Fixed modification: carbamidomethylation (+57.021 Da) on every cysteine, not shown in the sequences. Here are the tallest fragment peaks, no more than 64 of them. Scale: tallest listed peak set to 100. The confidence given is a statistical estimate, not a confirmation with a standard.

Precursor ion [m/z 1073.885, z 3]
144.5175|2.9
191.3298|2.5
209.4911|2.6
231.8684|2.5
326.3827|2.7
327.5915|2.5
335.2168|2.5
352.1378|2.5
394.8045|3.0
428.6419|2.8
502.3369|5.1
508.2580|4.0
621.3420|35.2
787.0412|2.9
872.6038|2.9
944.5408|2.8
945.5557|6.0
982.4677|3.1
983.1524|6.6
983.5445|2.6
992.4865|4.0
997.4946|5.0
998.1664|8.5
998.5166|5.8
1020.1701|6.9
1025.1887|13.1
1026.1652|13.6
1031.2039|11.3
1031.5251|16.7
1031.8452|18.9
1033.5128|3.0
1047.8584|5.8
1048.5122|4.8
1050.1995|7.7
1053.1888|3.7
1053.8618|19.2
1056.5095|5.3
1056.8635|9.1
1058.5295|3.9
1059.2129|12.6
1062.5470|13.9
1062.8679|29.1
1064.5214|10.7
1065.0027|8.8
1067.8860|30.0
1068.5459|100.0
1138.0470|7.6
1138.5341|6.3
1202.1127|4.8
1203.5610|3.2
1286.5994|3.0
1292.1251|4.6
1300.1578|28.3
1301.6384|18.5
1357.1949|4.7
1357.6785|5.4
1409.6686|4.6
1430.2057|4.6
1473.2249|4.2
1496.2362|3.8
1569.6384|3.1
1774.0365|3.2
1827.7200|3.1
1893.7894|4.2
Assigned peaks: 502.3369: y4; 508.2580: b4; 621.3420: b5; 945.5557: b8; 998.5166: y8; 1067.8860: prec-18(3+); 1138.0470: y20(2+); 1300.1578: y23(2+); 1473.2249: b26(2+)
Possible sequences:
#1 KTMFLPVKPLESNSALNSQNEHTEVQKK and a sodium ion in place of a proton (+21.982 Da), position not fixed by the fragments (40%)
#2 something else (60%)
Neutral mass: 3218.633 Da

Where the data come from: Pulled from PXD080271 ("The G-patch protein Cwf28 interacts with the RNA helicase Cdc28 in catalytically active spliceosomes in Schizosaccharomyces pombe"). The analysed material came from Schizosaccharomyces pombe. Recorded for this sample: strain: h- cwf28-TAP::KanMX4; genotype: Cwf28 C-terminally TAP-tagged; material: tandem affinity purification eluate from cells; treatment: bait: Cwf28-TAP; medium: YE + 5S, 32 °C; extract: tandem affinity purification, tryptic digest. Proteins were digested with trypsin. Fragmentation was carried out by HCD, with LTQ Orbitrap Elite as the instrument.